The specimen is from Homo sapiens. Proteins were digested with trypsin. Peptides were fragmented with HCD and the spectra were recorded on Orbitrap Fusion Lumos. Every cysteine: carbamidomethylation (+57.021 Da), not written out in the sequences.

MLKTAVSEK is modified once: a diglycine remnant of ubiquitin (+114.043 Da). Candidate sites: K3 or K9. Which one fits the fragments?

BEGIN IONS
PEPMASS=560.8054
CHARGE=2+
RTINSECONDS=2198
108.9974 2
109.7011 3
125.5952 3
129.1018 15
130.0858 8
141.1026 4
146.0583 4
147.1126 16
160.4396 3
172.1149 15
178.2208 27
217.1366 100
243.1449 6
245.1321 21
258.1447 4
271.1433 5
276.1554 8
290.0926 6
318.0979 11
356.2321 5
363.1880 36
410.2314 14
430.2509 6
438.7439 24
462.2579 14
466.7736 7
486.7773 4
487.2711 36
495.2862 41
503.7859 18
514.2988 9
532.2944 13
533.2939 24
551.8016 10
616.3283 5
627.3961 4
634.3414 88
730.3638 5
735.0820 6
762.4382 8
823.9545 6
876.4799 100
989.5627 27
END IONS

Supporting ion data: y3 at 363.1880, b3 at 487.2711 and y6 at 634.3414. Fit: K3, not K9. The site is K3, that is, MLK[GG]TAVSEK.

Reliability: 99%
Labelled peaks:
147.1126: y1
276.1554: y2
363.1880: y3
462.2579: y4
533.2939: y5
634.3414: y6
876.4799: y7
438.7439: y7²⁺
989.5627: y8
495.2862: y8²⁺
245.1321: b2
487.2711: b3
129.1018: y1-H2O
130.0858: y1-NH3
258.1447: y2-H2O
616.3283: y6-H2O
486.7773: y8-NH3²⁺
217.1366: a2
551.8016: p-H2O²⁺
356.2321: int LK[GG]
514.2988: int K[GG]TAV